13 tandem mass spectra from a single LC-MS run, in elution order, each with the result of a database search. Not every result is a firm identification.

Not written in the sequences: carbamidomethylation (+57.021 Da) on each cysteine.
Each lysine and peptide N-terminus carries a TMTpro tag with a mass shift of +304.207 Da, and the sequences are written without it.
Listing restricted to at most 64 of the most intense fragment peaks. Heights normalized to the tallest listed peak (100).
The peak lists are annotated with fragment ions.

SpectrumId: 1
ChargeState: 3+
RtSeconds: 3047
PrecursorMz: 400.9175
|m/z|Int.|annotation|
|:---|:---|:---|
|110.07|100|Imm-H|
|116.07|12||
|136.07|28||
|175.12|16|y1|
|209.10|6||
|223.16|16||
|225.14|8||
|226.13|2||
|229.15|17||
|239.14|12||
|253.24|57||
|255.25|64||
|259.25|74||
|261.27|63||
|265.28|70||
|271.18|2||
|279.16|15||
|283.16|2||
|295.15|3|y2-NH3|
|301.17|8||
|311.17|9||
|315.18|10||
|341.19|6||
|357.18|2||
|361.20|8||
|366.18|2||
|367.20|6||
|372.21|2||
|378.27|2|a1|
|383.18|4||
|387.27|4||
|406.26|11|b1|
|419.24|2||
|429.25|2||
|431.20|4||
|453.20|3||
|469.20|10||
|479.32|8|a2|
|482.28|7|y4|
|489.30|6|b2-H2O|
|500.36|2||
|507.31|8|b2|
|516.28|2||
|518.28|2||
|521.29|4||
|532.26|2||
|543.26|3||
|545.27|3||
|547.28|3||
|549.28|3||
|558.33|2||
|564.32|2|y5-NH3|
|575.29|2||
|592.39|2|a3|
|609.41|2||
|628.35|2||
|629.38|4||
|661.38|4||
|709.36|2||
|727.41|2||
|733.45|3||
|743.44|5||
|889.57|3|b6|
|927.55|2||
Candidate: TTLVVAHR, very likely, 95%
Monoisotopic mass: 1199.7311 Da
Error: -0.4 ppm
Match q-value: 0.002

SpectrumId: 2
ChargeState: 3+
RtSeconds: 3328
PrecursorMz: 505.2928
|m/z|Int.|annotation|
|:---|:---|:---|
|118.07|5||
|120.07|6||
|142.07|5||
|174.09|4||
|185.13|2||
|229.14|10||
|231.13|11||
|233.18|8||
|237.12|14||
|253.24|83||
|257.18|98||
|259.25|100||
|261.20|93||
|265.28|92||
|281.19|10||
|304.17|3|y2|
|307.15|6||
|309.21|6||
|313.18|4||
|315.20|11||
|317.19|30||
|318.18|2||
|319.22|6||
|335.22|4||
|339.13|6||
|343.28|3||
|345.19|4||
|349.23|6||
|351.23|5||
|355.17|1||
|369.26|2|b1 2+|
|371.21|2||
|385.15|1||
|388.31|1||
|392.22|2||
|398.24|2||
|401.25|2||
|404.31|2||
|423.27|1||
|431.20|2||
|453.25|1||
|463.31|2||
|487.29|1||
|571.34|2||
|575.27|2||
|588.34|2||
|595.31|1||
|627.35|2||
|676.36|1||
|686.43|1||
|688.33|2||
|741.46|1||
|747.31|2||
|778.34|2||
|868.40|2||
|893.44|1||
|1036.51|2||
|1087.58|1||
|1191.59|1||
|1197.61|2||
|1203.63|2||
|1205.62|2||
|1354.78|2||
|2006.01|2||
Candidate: KASWEER, likely, 80% or something unlisted, long shot, 20%

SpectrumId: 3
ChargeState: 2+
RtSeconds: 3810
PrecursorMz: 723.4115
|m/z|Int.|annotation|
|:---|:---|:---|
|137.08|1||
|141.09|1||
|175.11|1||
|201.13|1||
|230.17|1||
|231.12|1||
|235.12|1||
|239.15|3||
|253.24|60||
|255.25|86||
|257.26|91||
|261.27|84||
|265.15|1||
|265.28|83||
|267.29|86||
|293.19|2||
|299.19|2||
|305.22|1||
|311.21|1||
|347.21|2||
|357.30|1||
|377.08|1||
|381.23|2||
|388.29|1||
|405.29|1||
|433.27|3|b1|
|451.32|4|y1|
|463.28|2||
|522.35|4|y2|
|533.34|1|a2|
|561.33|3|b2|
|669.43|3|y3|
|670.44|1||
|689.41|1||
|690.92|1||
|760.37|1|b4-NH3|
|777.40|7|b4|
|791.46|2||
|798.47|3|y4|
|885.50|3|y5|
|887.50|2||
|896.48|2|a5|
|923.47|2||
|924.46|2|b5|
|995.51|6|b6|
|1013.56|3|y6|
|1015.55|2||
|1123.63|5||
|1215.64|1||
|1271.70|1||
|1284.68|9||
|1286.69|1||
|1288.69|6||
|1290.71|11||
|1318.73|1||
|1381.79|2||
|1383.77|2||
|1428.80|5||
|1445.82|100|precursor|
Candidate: QQSEFAK, very likely, 90%
Monoisotopic mass: 1444.8171 Da
Error: -6.0 ppm
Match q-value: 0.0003

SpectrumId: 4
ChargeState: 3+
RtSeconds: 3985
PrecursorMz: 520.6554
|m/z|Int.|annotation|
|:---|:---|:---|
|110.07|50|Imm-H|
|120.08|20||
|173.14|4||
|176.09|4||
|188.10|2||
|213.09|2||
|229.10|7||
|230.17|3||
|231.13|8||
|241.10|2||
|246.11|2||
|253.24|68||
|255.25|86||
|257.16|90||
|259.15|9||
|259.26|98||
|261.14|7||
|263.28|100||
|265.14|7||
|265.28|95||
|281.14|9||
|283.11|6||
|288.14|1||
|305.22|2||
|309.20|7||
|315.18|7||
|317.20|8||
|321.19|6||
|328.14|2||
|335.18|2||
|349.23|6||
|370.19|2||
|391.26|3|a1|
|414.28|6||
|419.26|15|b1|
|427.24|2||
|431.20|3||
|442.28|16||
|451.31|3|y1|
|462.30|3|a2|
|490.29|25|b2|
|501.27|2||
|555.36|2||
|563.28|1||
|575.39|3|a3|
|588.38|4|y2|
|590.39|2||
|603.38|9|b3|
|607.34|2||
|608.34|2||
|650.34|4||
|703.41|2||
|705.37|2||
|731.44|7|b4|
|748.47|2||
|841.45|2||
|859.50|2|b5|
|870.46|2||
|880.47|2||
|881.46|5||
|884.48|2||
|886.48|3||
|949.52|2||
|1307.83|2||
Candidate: NAIQQIHK, very likely, 90%
Monoisotopic mass: 1558.9441 Da
Error: +0.2 ppm
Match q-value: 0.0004

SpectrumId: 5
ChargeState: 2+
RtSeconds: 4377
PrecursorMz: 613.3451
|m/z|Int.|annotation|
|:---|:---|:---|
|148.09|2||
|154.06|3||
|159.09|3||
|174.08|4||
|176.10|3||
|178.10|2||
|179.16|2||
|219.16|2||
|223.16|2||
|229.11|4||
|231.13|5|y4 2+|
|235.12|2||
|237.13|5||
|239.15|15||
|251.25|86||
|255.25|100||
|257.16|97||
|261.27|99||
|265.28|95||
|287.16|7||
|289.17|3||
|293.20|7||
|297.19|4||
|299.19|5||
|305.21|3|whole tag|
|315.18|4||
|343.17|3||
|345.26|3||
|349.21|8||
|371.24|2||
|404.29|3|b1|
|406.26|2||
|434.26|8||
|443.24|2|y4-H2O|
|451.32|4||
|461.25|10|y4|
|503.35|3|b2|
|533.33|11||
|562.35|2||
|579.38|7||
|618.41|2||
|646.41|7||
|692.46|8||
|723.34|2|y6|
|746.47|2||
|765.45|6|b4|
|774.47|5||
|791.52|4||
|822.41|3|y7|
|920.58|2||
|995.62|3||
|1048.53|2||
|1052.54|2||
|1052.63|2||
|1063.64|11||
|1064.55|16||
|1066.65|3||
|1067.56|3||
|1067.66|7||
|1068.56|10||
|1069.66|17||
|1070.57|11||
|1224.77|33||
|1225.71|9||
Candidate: VVFDSAQR, very likely, 90%
Monoisotopic mass: 1224.6787 Da
Error: -2.5 ppm
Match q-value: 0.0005

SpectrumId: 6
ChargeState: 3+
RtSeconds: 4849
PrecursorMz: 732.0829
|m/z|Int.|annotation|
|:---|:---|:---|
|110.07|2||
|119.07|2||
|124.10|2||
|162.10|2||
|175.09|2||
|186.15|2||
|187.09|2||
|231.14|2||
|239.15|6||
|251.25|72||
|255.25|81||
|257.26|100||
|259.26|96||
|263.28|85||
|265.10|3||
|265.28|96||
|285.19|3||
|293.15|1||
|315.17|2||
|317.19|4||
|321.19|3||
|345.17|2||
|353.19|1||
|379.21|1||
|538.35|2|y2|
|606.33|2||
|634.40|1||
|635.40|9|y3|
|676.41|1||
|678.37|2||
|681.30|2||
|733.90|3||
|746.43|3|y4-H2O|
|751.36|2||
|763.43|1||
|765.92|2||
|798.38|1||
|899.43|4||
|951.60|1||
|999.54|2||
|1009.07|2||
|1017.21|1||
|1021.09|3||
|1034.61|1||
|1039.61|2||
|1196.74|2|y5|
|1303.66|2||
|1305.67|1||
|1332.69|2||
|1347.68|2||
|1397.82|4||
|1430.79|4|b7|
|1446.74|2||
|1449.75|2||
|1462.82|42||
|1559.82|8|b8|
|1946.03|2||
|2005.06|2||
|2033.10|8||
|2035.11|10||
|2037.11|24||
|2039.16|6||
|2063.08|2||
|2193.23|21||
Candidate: CSEAFVKEPSK, very likely, 90%
Monoisotopic mass: 2193.2285 Da
Error: -0.8 ppm
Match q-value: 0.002

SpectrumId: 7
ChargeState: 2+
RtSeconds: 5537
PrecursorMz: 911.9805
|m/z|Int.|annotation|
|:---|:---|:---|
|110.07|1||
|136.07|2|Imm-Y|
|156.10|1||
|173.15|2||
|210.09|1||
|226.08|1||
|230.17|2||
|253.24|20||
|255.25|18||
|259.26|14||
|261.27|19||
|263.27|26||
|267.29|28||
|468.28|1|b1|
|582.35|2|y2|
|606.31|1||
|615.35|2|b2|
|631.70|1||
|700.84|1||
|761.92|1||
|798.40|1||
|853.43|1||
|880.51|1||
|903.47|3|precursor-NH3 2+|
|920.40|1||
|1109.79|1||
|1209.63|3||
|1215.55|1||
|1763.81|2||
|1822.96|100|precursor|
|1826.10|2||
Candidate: YFPGQESQMK, very likely, 90%
Monoisotopic mass: 1821.9581 Da
Error: -6.4 ppm
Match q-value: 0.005

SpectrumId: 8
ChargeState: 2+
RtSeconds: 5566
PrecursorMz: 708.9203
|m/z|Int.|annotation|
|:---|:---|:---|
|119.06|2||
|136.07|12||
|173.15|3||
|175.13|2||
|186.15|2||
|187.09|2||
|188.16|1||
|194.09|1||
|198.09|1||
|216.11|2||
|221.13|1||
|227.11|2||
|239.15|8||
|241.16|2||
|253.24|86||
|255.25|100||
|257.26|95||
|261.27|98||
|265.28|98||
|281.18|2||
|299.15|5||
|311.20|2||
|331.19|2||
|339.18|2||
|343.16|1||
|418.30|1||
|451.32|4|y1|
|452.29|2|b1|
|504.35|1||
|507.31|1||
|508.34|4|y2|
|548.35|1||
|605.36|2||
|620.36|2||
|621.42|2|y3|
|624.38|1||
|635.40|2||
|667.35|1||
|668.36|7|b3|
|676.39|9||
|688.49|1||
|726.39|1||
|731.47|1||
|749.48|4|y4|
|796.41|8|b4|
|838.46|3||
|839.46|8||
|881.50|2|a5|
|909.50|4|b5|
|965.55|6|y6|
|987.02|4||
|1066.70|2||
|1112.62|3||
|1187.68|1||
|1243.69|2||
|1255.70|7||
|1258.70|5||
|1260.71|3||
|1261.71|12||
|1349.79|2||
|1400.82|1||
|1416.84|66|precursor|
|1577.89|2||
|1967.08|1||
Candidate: FTDQLGK, very likely, 90%
Monoisotopic mass: 1415.8270 Da
Error: -0.6 ppm
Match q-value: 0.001

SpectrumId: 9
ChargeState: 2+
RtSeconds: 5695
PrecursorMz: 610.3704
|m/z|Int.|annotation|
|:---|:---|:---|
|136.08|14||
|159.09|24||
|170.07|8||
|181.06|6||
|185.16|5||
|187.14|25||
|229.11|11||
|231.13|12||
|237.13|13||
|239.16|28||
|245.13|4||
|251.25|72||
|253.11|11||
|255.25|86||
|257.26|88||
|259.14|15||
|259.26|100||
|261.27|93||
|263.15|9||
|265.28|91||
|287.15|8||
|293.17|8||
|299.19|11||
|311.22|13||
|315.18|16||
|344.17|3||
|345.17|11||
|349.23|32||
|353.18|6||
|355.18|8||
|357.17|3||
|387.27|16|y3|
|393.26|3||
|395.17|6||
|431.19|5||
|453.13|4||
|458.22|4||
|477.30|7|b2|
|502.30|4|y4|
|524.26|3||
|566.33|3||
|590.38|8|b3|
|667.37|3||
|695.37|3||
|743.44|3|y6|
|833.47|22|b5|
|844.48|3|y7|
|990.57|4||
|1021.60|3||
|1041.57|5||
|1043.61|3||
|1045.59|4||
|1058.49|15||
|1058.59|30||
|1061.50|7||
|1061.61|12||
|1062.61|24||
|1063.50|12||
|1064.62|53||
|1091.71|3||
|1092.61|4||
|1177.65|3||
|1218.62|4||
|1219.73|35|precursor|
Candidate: ATIQDVLR, toss-up, 45% or ATLQDVIR, toss-up, 45%
I/L variants: identical fragment masses.

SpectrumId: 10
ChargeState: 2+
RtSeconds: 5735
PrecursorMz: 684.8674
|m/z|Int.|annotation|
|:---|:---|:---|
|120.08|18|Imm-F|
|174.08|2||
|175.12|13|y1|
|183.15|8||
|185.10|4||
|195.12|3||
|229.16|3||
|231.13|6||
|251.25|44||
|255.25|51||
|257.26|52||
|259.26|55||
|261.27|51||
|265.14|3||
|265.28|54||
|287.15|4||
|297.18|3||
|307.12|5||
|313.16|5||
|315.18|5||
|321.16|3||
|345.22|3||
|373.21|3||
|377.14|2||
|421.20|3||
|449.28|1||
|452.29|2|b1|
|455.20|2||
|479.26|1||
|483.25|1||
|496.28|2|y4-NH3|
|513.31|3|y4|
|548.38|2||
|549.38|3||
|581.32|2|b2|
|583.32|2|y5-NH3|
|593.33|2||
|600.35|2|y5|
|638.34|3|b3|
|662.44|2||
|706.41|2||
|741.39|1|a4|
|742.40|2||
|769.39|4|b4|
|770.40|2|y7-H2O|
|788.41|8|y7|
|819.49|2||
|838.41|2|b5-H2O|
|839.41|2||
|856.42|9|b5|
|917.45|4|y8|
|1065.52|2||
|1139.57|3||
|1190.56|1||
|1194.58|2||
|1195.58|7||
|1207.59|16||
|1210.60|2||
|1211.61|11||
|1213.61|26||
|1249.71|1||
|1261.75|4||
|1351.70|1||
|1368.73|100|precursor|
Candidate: FEGMSPLQR, very likely, 90%
Monoisotopic mass: 1367.7192 Da
Error: +0.8 ppm
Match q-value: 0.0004

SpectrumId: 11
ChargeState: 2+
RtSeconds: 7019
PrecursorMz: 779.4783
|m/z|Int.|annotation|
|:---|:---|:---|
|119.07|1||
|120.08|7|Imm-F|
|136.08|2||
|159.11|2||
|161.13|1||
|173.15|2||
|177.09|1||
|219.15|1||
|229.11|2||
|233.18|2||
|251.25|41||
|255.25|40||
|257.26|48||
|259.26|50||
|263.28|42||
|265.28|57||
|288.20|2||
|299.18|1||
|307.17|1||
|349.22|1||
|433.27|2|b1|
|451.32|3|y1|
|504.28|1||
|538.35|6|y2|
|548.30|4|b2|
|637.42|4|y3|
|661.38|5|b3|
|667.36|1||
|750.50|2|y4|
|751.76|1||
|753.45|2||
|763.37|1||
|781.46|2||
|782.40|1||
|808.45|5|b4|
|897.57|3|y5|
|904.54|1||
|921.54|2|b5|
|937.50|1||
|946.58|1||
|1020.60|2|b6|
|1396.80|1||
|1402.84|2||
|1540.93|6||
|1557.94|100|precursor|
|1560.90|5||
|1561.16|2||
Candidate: QDLFIVSK, very likely, 90%
Monoisotopic mass: 1556.9423 Da
Error: -0.2 ppm
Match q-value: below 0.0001

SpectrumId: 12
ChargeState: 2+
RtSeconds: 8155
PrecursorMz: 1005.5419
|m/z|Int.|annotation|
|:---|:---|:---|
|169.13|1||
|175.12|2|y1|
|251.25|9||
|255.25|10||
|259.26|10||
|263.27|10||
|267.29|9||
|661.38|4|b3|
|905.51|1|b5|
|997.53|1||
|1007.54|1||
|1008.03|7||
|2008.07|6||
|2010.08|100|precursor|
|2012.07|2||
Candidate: DLQPFPVCQALVYR, toss-up, 60% or something unlisted, toss-up, 40%

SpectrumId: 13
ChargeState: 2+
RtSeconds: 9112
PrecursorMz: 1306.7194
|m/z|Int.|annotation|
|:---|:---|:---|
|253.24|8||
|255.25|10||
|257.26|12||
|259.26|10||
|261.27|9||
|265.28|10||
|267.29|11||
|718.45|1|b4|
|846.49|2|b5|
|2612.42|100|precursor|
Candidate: NVTVQPDDPISFMQLTAK, toss-up, 60% or something unlisted, toss-up, 40%

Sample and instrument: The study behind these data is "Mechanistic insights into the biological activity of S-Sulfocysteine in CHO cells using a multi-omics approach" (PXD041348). Sample organism: Cricetulus griseus. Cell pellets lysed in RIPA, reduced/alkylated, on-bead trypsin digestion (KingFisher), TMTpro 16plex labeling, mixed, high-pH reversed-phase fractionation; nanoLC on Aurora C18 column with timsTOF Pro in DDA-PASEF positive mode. Sample details: run type: fraction series; strain: CHO-K1 GS; material: cells; extract: tryptic peptides, high pH reversed-phase fraction; fraction: fraction 3. Digestion: trypsin. The instrument in this experiment was timsTOF Pro.